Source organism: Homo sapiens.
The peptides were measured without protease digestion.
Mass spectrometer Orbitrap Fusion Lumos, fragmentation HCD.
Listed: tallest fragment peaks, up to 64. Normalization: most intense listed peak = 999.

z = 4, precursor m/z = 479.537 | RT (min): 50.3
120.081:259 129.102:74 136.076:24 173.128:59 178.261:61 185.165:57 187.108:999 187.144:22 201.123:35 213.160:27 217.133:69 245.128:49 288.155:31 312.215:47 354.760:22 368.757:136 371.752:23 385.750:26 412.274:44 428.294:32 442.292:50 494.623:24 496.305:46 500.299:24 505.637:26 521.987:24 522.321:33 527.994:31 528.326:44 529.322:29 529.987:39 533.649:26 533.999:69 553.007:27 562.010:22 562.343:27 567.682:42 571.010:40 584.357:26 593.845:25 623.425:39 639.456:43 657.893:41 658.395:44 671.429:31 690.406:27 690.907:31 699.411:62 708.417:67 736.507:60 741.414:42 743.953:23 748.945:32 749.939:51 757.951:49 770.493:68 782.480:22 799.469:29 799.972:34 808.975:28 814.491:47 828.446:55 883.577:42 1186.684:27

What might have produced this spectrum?
1) FPGKKLVLSSEKTVLTPA | high

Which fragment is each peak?
120.081: immonium F, 173.128: int. LS-CO, 185.165: int. LV-CO, 187.108: y(2), 201.123: int. LS, 213.160: int. LV, 217.133: a(2), 245.128: b(2), 288.155: y(3), 385.750: b(7)^2+, 442.292: b(8)^2+, 505.637: b(14)^3+, 529.322: b(10)^2+, 593.845: b(11)^2+, 623.425: int. PGKKLV, 657.893: b(12)^2+, 658.395: b(12)^2+ 13C, 671.429: b(6), 699.411: b(13)-H2O^2+, 708.417: b(13)^2+, 748.945: b(14)-H2O^2+, 757.951: b(14)^2+, 770.493: b(7), 814.491: b(15)^2+, 883.577: b(8), 1186.684: b(11)